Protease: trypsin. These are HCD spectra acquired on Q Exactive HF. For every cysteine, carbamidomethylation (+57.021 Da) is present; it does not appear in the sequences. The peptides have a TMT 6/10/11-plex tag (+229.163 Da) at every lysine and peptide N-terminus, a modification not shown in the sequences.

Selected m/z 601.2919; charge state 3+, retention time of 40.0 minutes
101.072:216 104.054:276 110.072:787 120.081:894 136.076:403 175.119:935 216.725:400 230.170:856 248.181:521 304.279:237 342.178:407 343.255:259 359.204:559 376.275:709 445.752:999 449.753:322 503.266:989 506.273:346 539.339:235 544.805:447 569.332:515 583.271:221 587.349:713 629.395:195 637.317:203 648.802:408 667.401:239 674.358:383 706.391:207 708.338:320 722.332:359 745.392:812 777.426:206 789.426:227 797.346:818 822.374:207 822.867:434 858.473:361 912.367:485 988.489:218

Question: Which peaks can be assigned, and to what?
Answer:
immonium M	104.054
immonium F	120.081
y1	175.119
cleaved tag	230.170
y3-17	342.178
b1	343.255
y3	359.204
b5^2	445.752
b6^2	503.266
y4	506.273
b3-17	629.395
y5	637.317
b8^2	648.802
b9^2	722.332
y6	797.346
y7	912.367
b6-17	988.489

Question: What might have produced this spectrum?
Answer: LFREDDCMFPSR
Posterior probability: 0.99
Lower-ranked matches: nothing close